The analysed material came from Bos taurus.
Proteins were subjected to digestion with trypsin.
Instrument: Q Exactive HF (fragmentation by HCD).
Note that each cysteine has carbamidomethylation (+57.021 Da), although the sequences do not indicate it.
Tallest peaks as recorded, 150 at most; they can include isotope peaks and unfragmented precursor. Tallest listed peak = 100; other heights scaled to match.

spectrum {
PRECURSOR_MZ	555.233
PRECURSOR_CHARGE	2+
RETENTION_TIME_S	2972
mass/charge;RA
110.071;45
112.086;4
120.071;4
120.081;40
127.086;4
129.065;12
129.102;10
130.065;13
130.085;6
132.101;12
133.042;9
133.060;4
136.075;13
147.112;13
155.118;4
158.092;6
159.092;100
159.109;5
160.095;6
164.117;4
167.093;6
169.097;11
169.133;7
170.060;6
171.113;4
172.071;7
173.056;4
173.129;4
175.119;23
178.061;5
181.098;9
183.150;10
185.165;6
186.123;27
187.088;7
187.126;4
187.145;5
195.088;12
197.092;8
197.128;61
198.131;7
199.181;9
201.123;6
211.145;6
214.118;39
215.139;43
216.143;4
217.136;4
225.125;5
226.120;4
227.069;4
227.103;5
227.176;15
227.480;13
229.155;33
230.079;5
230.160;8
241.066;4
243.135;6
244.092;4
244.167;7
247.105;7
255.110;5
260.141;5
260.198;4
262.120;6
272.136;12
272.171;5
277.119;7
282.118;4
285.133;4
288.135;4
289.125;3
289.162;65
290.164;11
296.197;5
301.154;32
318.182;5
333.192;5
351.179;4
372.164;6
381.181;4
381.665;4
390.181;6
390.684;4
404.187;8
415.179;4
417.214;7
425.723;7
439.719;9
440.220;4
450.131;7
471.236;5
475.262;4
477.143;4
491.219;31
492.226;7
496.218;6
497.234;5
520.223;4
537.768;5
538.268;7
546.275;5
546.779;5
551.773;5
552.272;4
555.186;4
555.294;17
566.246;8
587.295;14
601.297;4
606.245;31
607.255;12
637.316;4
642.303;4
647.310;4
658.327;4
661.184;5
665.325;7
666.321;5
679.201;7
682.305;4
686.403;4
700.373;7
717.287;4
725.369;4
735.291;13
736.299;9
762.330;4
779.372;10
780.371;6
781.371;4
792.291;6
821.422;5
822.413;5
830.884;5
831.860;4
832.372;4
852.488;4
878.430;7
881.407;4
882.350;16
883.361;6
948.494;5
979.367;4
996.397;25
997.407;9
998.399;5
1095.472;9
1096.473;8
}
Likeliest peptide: GGDCSSDIWL [moderate]
Measured neutral mass: 1108.451 Da
Labelled peaks: 132.101 y1+, 133.042 C(cam) immonium, 159.092 W immonium, 160.095 W immonium M+1, 230.079 b3+, 318.182 y2+, 477.143 b5+, 661.184 b7-H2O+, 679.201 b7+, 792.291 b8+